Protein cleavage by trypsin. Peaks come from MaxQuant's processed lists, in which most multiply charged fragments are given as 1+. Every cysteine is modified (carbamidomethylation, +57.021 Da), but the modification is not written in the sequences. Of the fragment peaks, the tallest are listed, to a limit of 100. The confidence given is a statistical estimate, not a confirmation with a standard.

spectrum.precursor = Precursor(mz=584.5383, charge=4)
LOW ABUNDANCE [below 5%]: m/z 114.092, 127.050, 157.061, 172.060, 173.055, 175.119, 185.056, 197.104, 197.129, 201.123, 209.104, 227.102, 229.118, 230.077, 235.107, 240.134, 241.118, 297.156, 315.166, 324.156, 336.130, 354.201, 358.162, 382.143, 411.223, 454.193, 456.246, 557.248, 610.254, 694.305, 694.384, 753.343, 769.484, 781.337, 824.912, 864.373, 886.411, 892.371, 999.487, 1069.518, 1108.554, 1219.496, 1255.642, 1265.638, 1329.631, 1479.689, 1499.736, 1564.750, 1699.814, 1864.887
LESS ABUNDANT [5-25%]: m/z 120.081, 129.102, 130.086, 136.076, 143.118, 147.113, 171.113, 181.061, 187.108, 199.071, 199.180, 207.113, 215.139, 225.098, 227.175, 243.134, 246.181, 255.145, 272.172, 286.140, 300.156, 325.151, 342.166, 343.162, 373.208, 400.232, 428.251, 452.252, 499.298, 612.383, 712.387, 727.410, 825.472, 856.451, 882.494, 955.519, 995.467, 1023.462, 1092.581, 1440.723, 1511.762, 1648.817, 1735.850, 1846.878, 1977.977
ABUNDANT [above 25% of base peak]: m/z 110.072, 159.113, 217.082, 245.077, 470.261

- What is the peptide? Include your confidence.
  1. DELLESHAGQYHVEDIVQPR, probability 0.99

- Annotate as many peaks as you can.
  - 217.082: a2
- 110.072: immonium H
- 245.077: b2
- 856.451: y7
- 955.519: y8
- 1511.762: y13
- 1735.850: y15
- 612.383: y5
- 1092.581: y9
- 727.410: y6
- 1440.723: y12
- 272.172: y2
- 1648.817: y14
- 499.298: y4
- 1977.977: y17
- 255.145: y2-NH3
- 400.232: y3
- 1846.878: y16-H2O
- 136.076: immonium Y
- 1864.887: y16
- 175.119: y1
- 358.162: b3
- 456.246: int DIVQ
- 824.912: y14++
- 1479.689: b13
- 1255.642: y10

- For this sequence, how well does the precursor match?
  Since the calculated m/z is 584.5383, the error works out to 0.0 ppm.

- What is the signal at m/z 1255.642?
  The signal at m/z 1255.642 corresponds to y10, namely the last 10 residues (YHVEDIVQPR), charge 1+.